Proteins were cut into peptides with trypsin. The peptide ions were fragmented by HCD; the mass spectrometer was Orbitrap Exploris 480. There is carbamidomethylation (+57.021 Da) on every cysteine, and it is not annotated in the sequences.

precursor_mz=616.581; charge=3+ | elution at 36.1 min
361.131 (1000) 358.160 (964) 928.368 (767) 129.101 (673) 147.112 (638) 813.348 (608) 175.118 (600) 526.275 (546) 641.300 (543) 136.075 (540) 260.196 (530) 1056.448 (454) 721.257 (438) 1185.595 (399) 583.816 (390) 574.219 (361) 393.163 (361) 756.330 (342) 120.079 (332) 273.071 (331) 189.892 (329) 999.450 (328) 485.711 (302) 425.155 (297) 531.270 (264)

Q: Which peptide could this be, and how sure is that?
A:
1) HDSSFM(ox)AGADGDDGFFR - almost certain, 99%

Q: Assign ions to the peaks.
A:
mz,ion
120.08,immonium F
175.12,y1
361.13,b6^2
425.16,b8^2
526.28,y4
574.22,b5
641.30,y5
721.26,b6
756.33,y6
813.35,y7
928.37,y8
1056.45,y10

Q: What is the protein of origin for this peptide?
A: Warthog protein 1 (wrt-1, Q94128), residues 62 to 78.

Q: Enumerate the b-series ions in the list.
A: b5, b6 and b8.